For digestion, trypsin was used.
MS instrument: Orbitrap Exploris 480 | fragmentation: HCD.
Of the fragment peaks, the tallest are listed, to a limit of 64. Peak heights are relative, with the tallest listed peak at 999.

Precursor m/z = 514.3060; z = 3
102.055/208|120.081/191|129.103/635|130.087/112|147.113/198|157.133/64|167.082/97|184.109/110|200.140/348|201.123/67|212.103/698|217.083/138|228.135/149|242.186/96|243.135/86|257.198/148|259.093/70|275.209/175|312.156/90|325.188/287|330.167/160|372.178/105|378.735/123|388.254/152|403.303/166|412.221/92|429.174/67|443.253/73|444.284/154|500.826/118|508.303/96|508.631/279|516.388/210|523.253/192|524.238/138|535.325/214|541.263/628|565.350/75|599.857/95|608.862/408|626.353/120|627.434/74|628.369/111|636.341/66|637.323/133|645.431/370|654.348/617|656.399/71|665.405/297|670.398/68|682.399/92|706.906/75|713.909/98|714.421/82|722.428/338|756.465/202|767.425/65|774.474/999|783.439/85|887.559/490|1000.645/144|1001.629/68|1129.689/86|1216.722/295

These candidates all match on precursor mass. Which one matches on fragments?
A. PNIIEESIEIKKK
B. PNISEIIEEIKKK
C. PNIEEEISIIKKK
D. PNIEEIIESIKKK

It's B: PNISEIIEEIKKK. Matches among the b and y ions: 11 for A, 22 for B, 10 for C and 10 for D.

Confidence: 99%
Ion assignments: y1 147.113, y2 275.209, y3 403.303, y4 516.388, y5 645.431, y6 774.474, y7 887.559, y7++ 444.284, y8 1000.645, y8++ 500.826, y9 1129.689, y9++ 565.350, y10 1216.722, y10++ 608.862, y11++ 665.405, y12++ 722.428, b2 212.103, b3 325.188, b4 412.221, b5 541.263, b6 654.348, b7 767.425, y1-H2O 129.103, y1-NH3 130.087, y2-H2O 257.198, y6-H2O 756.465, y6-H2O++ 378.735, y10-H2O++ 599.857, y11-H2O++ 656.399, y12-NH3++ 713.909, b5-H2O 523.253, b5-NH3 524.238, b6-H2O 636.341, b6-NH3 637.323, a2 184.109, a6 626.353, prec-H2O+++ 508.303, prec-NH3+++ 508.631, int NI-CO 200.140, int IS 201.123, int SE 217.083, int NI 228.135, int IK 242.186, int EI 243.135, int EE 259.093, int ISE-H2O 312.156, int ISE 330.167, int IEE 372.178, int ISEI 443.253, immonium E 102.055